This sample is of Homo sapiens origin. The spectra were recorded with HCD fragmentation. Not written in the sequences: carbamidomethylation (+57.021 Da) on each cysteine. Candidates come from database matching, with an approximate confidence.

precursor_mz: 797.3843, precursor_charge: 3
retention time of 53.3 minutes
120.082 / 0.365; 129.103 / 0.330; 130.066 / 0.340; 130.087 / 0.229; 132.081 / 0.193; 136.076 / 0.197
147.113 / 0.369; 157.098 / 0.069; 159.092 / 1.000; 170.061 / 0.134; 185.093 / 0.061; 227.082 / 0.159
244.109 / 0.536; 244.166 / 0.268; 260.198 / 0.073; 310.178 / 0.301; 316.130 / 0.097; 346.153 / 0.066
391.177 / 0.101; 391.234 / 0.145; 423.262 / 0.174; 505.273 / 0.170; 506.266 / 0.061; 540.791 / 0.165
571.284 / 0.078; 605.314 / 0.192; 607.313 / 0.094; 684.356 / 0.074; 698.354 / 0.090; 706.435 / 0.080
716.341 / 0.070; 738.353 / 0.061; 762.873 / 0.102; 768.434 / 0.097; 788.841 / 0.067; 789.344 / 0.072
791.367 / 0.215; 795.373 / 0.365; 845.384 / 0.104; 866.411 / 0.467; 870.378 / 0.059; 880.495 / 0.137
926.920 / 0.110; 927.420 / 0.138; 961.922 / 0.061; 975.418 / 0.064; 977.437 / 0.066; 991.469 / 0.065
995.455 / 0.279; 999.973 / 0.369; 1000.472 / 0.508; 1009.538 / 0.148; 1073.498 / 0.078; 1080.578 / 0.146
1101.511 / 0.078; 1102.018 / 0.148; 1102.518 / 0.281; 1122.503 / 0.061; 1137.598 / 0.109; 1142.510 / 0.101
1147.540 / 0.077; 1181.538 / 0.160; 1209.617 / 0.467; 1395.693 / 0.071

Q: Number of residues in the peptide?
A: The peptide is 21 residues long.

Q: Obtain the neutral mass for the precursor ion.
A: (m/z − 1.00728) × 3 = 2389.131 Da.

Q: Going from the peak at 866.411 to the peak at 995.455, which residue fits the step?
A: The gap amounts to 129.044; the matching residue is glutamate (E) at residue mass 129.043.

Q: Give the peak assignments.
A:
ion	m/z
y1 +K	147.113
y2 +P	244.166
y3 +F	391.234
y4 +D	506.266
y5 +T	607.313
y6 +M	738.353
y7 +G	795.373
y8 +A	866.411
y9 +E	995.455
y10 +W	1181.538
b2 +PS	185.093
b5 +ETR	571.284
b8 +PLV	880.495
b9 +E	1009.538
b9^2	505.273
b10 +A	1080.578
b10^2	540.791
b11 +E	1209.617
b11^2	605.314
b12 +W	1395.693
b12^2	698.354
b13^2 +E	762.873
b18^2	1000.472
y1-18	129.103
y1-17	130.087
y9-18	977.437
b18-18^2	991.469
a2	157.098
int(EW)	316.130
imm F	120.082
imm W	159.092

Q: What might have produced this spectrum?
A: PSETRPLVEAEWEAGMTDFPK [99%]

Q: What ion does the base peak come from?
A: The peak at m/z 159.092 is imm W: the immonium ion of tryptophan.